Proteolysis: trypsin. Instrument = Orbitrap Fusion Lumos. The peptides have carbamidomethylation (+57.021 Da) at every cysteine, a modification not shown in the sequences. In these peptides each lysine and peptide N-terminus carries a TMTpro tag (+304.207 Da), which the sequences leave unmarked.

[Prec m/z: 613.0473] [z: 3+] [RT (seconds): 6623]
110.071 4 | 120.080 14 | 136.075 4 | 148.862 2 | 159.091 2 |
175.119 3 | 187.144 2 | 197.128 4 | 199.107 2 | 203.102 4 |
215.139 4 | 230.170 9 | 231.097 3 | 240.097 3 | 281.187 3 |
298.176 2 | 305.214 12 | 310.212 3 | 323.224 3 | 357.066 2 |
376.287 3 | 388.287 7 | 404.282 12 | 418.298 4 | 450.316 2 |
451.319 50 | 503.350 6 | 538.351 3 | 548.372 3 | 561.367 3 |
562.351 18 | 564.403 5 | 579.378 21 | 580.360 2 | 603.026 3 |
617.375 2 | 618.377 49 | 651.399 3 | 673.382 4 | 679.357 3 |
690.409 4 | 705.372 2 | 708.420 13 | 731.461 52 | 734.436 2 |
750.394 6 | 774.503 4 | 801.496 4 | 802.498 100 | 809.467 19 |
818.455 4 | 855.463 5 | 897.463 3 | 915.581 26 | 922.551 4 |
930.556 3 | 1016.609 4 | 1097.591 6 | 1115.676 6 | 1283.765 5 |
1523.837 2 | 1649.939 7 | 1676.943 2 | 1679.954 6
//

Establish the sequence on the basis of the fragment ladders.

The neutral mass of the precursor (m/z 613.0473, 3+) is 1836.120 Da.

y series, C-terminal residue first, counted from water plus a proton (19.018):
y1 451.319: +432.301 = K(+304.21)
y2 579.378: +128.059 = Q
y3 708.420: +129.042 = E
y4 809.467: +101.047 = T
y5 922.551: +113.084 = L/I
What is left from the last y ion to MH+: 914.58 = a stretch of undetermined residues

The b series is read from the N-terminus and starts from a proton (1.007):
b1 404.282: +403.275 = V with the terminal +304.21
b2 503.350: +99.068 = V
b3 618.377: +115.027 = D
b4 731.461: +113.084 = L/I
b5 802.498: +71.037 = A
b6 915.581: +113.083 = L/I

Peptide match VVDLALLTEQK; calc. mass 1836.122 Da. The masses do not tell L from I, so that choice is not read from the ladders.

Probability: 99%
Peak assignments: b5 802.498, b4 731.461, y1 451.319, b3 618.377, b6 915.581, y2 579.378, y4 809.467, y2-NH3 562.351, y3 708.420, b1 404.282, cleaved tag 305.214, b2 503.350, a5 774.503, y3-H2O 690.409, int(LT-H2O) 197.128, int(LT) 215.139, int(TE-CO) 203.102, y5 922.551, int(TE) 231.097, a1 376.287, y2-H2O 561.367, int(LT-CO) 187.144